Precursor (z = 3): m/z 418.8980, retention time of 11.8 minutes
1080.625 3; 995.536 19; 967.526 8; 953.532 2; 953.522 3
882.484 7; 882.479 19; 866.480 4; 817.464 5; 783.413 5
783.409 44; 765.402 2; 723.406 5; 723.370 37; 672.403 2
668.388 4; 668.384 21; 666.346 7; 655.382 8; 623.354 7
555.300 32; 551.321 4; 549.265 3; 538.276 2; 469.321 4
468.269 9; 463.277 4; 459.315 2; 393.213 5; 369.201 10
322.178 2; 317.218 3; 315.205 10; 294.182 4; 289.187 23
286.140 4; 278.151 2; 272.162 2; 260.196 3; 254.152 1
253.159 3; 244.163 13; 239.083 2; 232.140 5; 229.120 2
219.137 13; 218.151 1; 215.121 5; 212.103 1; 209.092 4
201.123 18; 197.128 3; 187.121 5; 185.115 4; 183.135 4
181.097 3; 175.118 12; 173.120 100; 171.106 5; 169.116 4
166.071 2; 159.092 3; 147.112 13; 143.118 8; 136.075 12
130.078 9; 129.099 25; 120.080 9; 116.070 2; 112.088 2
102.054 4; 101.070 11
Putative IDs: {"TVTAVDISVHGR": 0.99}
Elemental formula: C53H91N17O18; Theoretical neutral mass: 1253.6728 Da; Precursor error: -0.5 ppm; Explained intensity: 29%; Cleavages seen: 10 of 11; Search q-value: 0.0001; Observed mass: 1253.672 Da; Order taken from the database: T1-V2
Fragment matches: 112.09 -> immonium R-NH3 | 175.12 -> y(1) | 201.12 -> b(2) | 232.14 -> y(2) | 254.15 -> internal VTA-H2O | 272.16 -> internal VTA | 278.15 -> y(5) 2+ | 286.14 -> internal AVD | 369.20 -> y(3) | 468.27 -> y(4) | 538.28 -> y(5)-NH3 | 555.30 -> y(5) | 668.38 -> y(6) | 765.40 -> y(7)-H2O | 783.41 -> y(7) | 882.48 -> y(8) | 953.52 -> y(9)

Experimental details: Digested with trypsin.